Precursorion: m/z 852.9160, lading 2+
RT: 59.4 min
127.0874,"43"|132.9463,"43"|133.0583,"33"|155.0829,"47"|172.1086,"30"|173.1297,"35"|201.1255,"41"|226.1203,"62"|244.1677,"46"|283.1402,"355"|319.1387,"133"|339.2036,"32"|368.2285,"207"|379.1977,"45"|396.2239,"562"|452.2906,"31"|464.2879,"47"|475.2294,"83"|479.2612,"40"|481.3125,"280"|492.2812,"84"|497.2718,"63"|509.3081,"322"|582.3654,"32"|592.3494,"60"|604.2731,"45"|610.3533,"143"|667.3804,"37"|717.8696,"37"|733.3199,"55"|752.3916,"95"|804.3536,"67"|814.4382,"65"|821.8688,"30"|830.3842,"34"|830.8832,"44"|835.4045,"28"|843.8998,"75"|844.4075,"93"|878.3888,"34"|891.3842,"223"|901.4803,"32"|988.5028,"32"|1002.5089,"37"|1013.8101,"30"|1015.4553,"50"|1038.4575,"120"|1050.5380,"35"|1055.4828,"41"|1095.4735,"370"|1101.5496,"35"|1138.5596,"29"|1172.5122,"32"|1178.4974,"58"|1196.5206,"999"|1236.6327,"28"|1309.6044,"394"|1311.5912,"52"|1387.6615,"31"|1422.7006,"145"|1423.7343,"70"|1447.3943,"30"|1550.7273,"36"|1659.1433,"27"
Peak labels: y2 = 319.1387 | y4 = 475.2294 | y5 = 604.2731 | y6 = 733.3199 | y7 = 804.3536 | y8 = 891.3842 | y9 = 1038.4575 | y10 = 1095.4735 | y11 = 1196.5206 | y12 = 1309.6044 | y13 = 1422.7006 | y14 = 1550.7273 | b2 = 155.0829 | b3 = 283.1402 | b4 = 396.2239 | b5 = 509.3081 | b6 = 610.3533 | b7 = 667.3804 | b8 = 814.4382 | b9 = 901.4803 | b11 = 1101.5496 | y11-H2O = 1178.4974 | b4-NH3 = 379.1977 | b5-NH3 = 492.2812 | b6-H2O = 592.3494 | a2 = 127.0874 | a4 = 368.2285 | a5 = 481.3125 | precursor-H2O++ = 843.8998 | precursor-NH3++ = 844.4075 | int PQ = 226.1203 | int PQL = 339.2036
Possible sequences:
* GPQLITGFSAEEGVHY [99%]
PTMs: none; Chemical formula: C77H113N19O25; Theoretical neutral mass: 1703.8155 Da; Backbone bonds with an ion: 12 of 15; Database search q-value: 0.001; Measured neutral mass: 1703.817 Da

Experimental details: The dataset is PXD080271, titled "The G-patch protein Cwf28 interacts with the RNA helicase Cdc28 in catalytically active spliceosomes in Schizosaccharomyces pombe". The sample derives from Schizosaccharomyces pombe. The study asks which proteins associate with the essential fission yeast G-patch protein Cwf28, to place it within the spliceosome. Native Cwf28-containing complexes were isolated by tandem affinity purification from a TAP-tagged strain and identified by LC-MS/MS. Two biological replicates were each measured in technical duplicate, with no control pulldown. Sample details: strain: h- cwf28-TAP::KanMX4; genotype: Cwf28 C-terminally TAP-tagged; material: tandem affinity purification eluate from cells; treatment: bait: Cwf28-TAP; medium: YE + 5S, 32 °C; extract: tandem affinity purification, tryptic digest. The digest was prepared with trypsin. Instrument: LTQ Orbitrap Elite (fragmentation by HCD).